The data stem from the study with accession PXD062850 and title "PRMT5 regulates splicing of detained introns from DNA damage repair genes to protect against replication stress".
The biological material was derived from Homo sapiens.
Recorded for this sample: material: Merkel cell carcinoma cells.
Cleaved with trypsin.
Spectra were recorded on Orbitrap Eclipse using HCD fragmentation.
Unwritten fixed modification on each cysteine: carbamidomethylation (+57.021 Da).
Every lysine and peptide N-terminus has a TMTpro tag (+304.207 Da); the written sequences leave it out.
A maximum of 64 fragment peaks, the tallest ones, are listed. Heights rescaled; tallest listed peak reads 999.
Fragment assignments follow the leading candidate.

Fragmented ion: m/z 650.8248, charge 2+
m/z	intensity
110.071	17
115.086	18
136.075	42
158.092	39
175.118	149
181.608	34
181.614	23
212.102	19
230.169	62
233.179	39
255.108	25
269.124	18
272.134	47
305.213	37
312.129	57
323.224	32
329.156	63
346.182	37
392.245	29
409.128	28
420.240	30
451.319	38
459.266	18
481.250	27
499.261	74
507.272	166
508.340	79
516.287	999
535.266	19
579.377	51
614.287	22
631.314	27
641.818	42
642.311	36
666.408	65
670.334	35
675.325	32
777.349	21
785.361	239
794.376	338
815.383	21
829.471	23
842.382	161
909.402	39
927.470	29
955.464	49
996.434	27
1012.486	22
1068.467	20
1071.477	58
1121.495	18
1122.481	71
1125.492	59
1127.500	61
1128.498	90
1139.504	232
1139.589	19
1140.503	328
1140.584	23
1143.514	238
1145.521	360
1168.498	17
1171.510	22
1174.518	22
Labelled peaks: 175.118 y1 +R; 346.182 y3 +GN; 459.266 y4 +I; 516.287 y5 +G; 631.314 y6 +D; 794.376 y7 +Y; 909.402 y8 +D; 392.245 b1 +S; 507.272 b2 +D; 670.334 b3 +Y; 785.361 b4 +D; 842.382 b5 +G; 955.464 b6 +I; 1012.486 b7 +G; 158.092 y1-NH3; 272.134 y2-NH3; 329.156 y3-NH3; 499.261 y5-NH3; 614.287 y6-NH3; 777.349 y7-NH3; 927.470 a6; 641.818 prec-H2O++; 642.311 prec-NH3++; 136.075 immonium Y; 305.213 whole tag
Sequences that fit:
* SDYDGIGNR | 0.99
Molecular formula: C48[13C]7H86N14[15N]2O20
Cleavages seen: 8 of 8
Protein: ATP-dependent RNA helicase DDX3Y (DDX3Y, O15523)
Location: 101-109
Species: Homo sapiens
Precursor neutral mass: 1299.635 Da